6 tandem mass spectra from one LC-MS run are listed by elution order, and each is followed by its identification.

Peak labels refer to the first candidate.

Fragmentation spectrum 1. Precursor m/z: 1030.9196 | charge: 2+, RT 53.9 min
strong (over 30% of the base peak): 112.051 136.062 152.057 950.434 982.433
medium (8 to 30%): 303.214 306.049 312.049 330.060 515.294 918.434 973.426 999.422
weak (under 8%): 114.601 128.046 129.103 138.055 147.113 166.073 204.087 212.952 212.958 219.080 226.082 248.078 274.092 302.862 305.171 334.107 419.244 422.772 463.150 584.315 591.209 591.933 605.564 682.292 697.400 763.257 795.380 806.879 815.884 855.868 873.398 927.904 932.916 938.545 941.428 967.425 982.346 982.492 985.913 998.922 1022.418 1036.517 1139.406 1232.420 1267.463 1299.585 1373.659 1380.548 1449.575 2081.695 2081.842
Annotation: y1-18 129.103, y1 147.113, b2 219.080, y2 303.214, b3 334.107, b4 463.150, y4 515.294, y5-98 584.315, b5 591.209, y5 682.292, y6-98 697.400, b7 763.257, y6 795.380, y8-98 938.545, p-64^2 998.922, y8 1036.517
Ranking: {"M(ox)ADEQGDM(ox)DLQIS(ph)PDRK": "fairly confident"}

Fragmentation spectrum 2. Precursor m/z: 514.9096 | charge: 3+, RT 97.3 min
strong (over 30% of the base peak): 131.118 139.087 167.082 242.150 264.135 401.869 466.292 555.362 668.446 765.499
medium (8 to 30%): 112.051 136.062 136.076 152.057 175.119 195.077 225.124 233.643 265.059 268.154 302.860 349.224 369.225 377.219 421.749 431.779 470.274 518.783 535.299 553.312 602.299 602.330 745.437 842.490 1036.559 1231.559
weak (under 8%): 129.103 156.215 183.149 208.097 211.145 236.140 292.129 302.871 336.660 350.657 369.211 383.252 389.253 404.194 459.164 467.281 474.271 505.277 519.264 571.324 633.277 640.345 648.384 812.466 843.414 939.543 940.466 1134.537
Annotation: y1 175.119, b2-17 225.124, y4^2 233.643, b2 242.150, y5-98^2 268.154, y3 369.225, y8-98^2 421.749, int. PS(ph)PP 459.164, y9-98^2 470.274, b5-98 505.277, y9^2 519.264, y5-98 535.299, y11-98^2 602.299, b6-98 602.330, y5 633.277, y6-98 648.384, y7-98 745.437, b8-98 812.466, y8-98 842.490, y7 843.414, y9-98 939.543, y8 940.466
Ranking: {"LQPS(ph)PPPLS(ph)PPPR": "confident"}

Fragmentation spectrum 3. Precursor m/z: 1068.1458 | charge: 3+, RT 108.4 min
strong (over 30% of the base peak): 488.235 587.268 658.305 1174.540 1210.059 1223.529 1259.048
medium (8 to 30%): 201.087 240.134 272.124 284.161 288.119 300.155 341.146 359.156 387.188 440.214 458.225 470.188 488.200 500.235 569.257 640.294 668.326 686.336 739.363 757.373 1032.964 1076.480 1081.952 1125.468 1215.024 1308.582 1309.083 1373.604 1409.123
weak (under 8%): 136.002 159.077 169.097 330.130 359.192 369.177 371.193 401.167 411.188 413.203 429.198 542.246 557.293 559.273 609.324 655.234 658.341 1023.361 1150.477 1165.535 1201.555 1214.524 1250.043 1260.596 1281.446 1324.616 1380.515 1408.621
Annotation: int. SA 159.077, b2-18 169.097, int. AE 201.087, b3-18 240.134, int. AEA 272.124, int. PVS 284.161, int. SAE 288.119, int. AEV 300.155, int. EAE 330.130, int. TQE-18 341.146, int. TQE 359.156, a4 359.192, b4-18 369.177, int. AEVA 371.193, b4 387.188, int. AEAE 401.167, int. VSPE 413.203, int. EAEV 429.198, b5-18 440.214, b5 458.225, y4 488.235, a6 559.273, b6-18 569.257, b6 587.268, int. PVSPEV 609.324, y5 655.234, a7 658.341, b7-18 668.326, b7 686.336, b8-18 739.363, b8 757.373, y8 1023.361, y18-98^2 1032.964, y19-98^2 1076.480, y18^2 1081.952, y19^2 1125.468, y21-98^2 1174.540, y22-98^2 1210.059, y21-18^2 1214.524, y21-17^2 1215.024, y21^2 1223.529, y22-18^2 1250.043, y22^2 1259.048, y10 1281.446, y23^2 1308.582, y23^2 iso1 1309.083, y11 1380.515, y25^2 1408.621, y25^2 iso1 1409.123
Ranking: {"VSAEAEVAPVSPEVTQEVVEEHC(cam)AS(ph)PEDK": "fairly confident"}

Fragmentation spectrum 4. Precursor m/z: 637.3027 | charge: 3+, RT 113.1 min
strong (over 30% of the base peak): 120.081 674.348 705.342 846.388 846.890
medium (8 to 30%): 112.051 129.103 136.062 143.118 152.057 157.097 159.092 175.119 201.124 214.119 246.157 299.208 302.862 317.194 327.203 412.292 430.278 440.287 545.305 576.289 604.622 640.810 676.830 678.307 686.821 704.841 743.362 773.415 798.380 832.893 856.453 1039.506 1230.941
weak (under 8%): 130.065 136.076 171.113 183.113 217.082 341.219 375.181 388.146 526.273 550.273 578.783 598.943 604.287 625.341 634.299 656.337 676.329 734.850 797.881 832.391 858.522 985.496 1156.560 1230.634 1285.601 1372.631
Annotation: a2 129.103, b2 157.097, y1 175.119, b3 214.119, y2 246.157, a4 299.208, y3 317.194, b4 327.203, int. SEGN 388.146, a5 412.292, y4 430.278, b5 440.287, y5 545.305, y10-98^2 550.273, y11-98^2 578.783, y6-18 656.337, y6 674.348, y13-98^2 686.821, y14-98^2 743.362, y7 773.415, y8-98 856.453, y9-98 985.496, b11-98 1039.506, y11-98 1156.560, y12-98 1285.601, y13-98 1372.631
Ranking: {"GVGIISEGNET(ph)VEDIAAR": "confident"}

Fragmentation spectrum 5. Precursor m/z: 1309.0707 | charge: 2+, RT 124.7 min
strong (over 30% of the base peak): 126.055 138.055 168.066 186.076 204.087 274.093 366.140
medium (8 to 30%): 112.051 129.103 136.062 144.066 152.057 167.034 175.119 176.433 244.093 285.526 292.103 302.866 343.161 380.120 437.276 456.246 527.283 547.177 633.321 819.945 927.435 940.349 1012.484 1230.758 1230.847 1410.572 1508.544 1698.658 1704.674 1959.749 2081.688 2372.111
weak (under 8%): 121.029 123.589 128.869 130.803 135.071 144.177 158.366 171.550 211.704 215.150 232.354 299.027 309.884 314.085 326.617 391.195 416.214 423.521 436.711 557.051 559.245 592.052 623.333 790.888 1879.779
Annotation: y1 175.119, b2 244.093, b3 343.161, y3 391.195, b4 456.246, b5 527.283, y5 633.321, y12-98 1410.572, y12 1508.544, y14 1704.674, y17-98 1879.779, y17-18 1959.749
Ranking: {"NEVIAIESGPVGYDS(ph)EDELEESR": "fairly confident"}

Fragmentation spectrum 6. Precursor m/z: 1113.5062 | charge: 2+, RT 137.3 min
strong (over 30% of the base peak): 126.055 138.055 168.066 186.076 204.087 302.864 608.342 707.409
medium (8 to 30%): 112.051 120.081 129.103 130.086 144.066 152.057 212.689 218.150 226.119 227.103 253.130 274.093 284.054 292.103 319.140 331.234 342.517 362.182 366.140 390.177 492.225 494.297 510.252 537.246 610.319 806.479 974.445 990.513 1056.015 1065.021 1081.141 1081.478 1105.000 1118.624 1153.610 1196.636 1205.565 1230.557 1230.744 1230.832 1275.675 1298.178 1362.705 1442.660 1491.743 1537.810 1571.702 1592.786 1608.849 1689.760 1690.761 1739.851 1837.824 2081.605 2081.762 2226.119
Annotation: immonium F 120.081, y1-18 129.103, y1-17 130.086, y2 218.150, b3 319.140, y3 331.234, a4 362.182, b4 390.177, y4 494.297, b5 537.246, y5 608.342, y6 707.409, y7 806.479, p-17^2 1105.000, y13-17 1571.702, y14 1689.760
Ranking: {"FGNAFTEEDS(ph)ELVVNYIAK": "fairly confident", "FGNAFT(ph)EEDSELVVNYIAK": "doubtful"}
Localization is not certain.

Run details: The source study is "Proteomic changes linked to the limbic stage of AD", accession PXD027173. The sample under study is from Homo sapiens. The sample: material: brain tissue, entorhinal cortex; clinical group: Alzheimer's disease (Braak stage III-IV); extract: Fe(III)-IMAC phosphopeptide enrichment. Digestion: trypsin. Instrument used: Q Exactive HF. Fragmentation used: HCD.